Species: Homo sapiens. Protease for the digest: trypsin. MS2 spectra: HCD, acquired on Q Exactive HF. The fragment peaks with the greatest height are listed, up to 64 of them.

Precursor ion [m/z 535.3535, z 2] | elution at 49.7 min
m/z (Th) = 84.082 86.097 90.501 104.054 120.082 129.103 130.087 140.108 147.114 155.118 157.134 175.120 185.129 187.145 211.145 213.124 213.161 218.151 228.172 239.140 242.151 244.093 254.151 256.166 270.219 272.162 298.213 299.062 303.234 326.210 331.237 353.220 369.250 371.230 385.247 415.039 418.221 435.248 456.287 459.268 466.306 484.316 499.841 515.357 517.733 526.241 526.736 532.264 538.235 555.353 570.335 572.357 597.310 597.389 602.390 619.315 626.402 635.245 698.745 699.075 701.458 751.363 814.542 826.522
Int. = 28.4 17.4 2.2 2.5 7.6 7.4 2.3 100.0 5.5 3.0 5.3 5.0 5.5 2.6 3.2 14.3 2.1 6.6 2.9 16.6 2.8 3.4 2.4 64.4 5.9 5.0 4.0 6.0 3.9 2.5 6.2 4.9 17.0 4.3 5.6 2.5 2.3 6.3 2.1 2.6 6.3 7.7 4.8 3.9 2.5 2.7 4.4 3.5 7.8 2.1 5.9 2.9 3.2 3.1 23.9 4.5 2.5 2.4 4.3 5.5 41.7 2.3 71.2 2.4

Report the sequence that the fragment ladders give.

The neutral mass calculated from the precursor m/z 535.3535 and charge 2+ is 1068.692 Da.

y series, C-terminal residue first, counted from water plus a proton (19.018):
y1 147.114: +128.096 = K
y2 218.151: +71.037 = A
y3 331.237: +113.086 = L/I
y? 515.357: +184.120 = a gap, perhaps A + L/I
y? 602.390: +87.033 = S
y? 701.458: +99.068 = V
y? 814.542: +113.084 = L/I
Gap between the last y ion and the whole peptide (MH+): 255.16 = a gap, perhaps R + V

b series, reading in from the N-terminus, initial value a proton (1.007):
b2 256.166: +255.159 = a gap, perhaps R + V
b3 369.250: +113.084 = L/I
b5 555.353: +186.103 = a gap, perhaps S + V

Together the steps give (255.159 Da)LVS(184.120 Da)LAK, with each open stretch written as its mass. I and L are not distinguished.

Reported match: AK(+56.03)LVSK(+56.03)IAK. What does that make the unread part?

Gap 255.159 -> AK(+56.03) (255.158)
Gap 184.120 -> K(+56.03) (184.121)
Calculated mass 1068.691 Da; observed 1068.692 Da.

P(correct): 90%
Assignments: 84.08 immonium K-NH3, 86.10 immonium L/I, 129.10 y1-H2O, 130.09 y1-NH3, 147.11 y1, 157.13 internal-IA-CO, 185.13 internal-IA, 213.16 internal-LV, 218.15 y2, 228.17 a2, 239.14 b2-NH3, 254.15 internal-SK(+56.03)-H2O, 256.17 b2, 270.22 internal-K(+56.03)L-CO, 272.16 internal-SK(+56.03), 298.21 internal-K(+56.03)L, 331.24 y3, 353.22 internal-VSK(+56.03)-H2O, 369.25 b3, 371.23 internal-VSK(+56.03), 385.25 internal-SK(+56.03)I, 456.29 internal-SK(+56.03)IA, 484.32 internal-K(+56.03)LVS, 499.84 y8^2, 515.36 y4, 555.35 b5, 602.39 y5, 701.46 y6, 814.54 y7